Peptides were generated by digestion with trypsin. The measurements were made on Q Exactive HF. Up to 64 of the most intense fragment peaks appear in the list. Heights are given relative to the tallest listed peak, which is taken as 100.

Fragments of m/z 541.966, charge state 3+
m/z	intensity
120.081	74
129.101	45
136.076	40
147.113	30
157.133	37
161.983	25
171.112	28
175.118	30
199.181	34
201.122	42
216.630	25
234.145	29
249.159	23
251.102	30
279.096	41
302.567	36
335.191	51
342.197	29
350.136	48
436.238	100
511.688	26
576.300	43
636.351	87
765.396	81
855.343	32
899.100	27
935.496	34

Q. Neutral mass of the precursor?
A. It comes to 1622.876 Da, via (m/z − 1.00728) × 3.

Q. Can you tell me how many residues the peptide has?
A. 15 residues.

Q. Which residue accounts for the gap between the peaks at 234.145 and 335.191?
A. The distance between the peaks is 101.046, which fits the residue mass of threonine (T), 101.048.

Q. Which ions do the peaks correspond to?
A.
* 147.11 = y1
* 234.15 = y2
* 335.19 = y3
* 436.24 = y4
* 636.35 = y6
* 765.40 = y7
* 935.50 = y9
* 342.20 = b3
* 576.30 = b5
* 129.10 = y1-18
* 199.18 = a2
* 171.11 = internal AV
* 201.12 = internal TV
* 251.10 = internal DY-28
* 279.10 = internal DY
* 350.14 = internal DYA
* 136.08 = imm. Y

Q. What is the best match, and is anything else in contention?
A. LLDYAIAVETVTTSK - 99%

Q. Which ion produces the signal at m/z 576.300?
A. The annotation at m/z 576.300 is b5, which stands for the first 5 residues (LLDYA), charge 1+.